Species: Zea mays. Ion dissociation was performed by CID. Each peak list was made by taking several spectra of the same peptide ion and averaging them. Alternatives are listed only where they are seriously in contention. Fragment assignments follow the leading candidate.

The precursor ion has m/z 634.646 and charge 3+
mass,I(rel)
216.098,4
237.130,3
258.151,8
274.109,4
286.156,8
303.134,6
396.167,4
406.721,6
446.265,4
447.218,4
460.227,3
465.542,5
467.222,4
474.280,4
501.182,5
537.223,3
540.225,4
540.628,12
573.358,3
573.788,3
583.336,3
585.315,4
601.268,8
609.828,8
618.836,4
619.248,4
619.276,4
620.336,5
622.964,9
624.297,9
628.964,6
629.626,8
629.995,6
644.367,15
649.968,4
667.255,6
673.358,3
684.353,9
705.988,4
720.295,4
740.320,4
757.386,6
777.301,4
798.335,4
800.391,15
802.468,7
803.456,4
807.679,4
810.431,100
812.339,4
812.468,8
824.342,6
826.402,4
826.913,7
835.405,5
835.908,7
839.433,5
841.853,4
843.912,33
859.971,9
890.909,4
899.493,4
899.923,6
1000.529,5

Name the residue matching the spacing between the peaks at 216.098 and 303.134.
gap=87.036; residue=serine (S); residue mass=87.032

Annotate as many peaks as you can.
{"446.265": "y3 +LWK", "644.367": "y5 +PT", "812.468": "y7 +PA", "406.721": "y7++", "899.493": "y8 +S", "1000.529": "y9 +T", "618.836": "y11++ +HV", "684.353": "y12++ +M", "800.391": "y14++ +TM", "843.912": "y15++ +S", "216.098": "b2 +SQ", "303.134": "b3 +S", "609.828": "y11-H2O++", "835.405": "y15-NH3++", "537.223": "b10-NH3++", "720.295": "b14-NH3++", "628.964": "parent-NH3+++", "501.182": "internal TMMH", "835.908": "y15-NH3++ iso1"}

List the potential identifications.
SQSTMMHVTSPAPTLWK
Estimated confidence: 0.99
Not ruled out: n/a

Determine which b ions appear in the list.
b2 and b3.

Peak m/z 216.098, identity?
m/z 216.098 is labelled b2, which refers to the first 2 residues (SQ), charge 1+.

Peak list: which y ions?
y3, y5, y7, y8, y9, y11, y12, y14 and y15.